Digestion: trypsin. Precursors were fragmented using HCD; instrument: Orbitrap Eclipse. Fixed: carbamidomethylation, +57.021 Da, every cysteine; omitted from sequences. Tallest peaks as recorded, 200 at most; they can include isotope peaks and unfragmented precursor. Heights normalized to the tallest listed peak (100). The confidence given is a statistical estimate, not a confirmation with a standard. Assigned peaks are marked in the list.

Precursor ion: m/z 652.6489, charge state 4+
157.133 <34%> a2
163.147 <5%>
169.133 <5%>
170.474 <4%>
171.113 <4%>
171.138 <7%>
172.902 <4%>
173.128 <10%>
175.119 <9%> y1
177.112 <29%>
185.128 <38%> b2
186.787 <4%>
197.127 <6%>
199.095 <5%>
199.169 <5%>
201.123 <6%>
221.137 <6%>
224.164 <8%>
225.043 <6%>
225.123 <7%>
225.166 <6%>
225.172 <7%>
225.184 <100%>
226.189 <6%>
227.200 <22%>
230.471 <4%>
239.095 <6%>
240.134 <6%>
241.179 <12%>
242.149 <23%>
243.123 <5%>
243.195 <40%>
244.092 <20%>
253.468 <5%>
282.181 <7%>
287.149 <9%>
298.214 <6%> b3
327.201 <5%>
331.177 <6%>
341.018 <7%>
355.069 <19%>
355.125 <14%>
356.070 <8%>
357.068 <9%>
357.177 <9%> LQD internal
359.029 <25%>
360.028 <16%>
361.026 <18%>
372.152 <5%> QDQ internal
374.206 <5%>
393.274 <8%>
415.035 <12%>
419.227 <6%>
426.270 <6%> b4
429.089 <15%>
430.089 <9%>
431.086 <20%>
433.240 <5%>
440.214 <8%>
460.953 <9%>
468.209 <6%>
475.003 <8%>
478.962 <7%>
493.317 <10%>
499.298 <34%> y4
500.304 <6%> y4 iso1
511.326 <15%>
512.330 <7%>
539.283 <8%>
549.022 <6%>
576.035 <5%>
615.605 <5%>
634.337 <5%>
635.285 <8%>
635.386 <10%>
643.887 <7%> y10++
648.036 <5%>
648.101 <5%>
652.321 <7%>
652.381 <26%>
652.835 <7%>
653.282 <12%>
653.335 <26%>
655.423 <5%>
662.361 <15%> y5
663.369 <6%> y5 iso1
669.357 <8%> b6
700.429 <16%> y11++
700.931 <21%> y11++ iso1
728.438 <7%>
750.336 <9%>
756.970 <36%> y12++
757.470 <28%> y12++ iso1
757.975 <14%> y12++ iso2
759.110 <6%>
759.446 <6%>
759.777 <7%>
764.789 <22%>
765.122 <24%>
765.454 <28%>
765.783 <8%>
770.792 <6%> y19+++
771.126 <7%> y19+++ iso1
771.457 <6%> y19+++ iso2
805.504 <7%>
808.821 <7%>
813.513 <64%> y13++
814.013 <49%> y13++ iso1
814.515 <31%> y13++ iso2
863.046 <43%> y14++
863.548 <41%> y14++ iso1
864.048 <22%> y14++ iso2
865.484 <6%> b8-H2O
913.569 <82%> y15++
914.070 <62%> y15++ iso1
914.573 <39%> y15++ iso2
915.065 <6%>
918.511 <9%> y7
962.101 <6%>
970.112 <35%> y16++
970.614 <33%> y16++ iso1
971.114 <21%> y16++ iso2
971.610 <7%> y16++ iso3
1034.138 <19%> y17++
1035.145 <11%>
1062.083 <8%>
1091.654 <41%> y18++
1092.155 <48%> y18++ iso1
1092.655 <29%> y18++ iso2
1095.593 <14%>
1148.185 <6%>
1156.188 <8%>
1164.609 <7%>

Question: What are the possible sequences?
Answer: IALQDQLTVLILRVIQKYPNLR, probability 0.99

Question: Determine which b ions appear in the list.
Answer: b2, b3, b4 and b6.

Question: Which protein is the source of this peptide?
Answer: RE60063p (Dmel\CG17883, Q9W5H8), residues 114 to 135 (shared; other genes: 1).

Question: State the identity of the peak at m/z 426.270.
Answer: The ion b4 accounts for m/z 426.270: the first 4 residues (IALQ), charge 1+.